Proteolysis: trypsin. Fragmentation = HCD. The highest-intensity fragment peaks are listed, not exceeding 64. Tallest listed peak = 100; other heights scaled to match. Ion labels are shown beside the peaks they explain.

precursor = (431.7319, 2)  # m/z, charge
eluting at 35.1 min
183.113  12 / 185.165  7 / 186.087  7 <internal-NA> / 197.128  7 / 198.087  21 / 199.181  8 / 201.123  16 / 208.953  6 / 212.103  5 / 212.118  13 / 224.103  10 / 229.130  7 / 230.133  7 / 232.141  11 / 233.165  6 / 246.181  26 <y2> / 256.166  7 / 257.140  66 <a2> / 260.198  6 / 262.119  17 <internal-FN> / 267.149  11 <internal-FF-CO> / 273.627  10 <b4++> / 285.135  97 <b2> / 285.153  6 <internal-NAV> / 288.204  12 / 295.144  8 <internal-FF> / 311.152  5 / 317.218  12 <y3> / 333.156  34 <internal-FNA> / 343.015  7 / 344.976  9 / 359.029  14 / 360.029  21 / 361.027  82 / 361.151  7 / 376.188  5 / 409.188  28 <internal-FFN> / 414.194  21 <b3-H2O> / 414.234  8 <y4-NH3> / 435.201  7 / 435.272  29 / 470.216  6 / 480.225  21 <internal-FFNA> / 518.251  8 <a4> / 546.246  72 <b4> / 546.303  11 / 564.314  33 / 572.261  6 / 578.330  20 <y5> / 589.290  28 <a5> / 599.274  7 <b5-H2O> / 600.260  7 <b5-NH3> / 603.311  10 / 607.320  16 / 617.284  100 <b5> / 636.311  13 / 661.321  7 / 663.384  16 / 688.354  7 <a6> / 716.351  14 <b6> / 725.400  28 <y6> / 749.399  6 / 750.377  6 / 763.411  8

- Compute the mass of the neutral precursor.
  861.449 Da, i.e. (m/z − 1.00728) × 2.

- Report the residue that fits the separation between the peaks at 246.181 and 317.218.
  The spacing of 71.037 matches alanine (A), whose residue mass is 71.037.

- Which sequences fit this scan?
  HFFNAVK - confident

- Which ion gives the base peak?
  m/z 617.284 represents b5, namely the first 5 residues (HFFNA), charge 1+.

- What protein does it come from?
  NADH dehydrogenase I, 23 kDa subunit (ndhI, Q8KEB8), residues 25 to 31.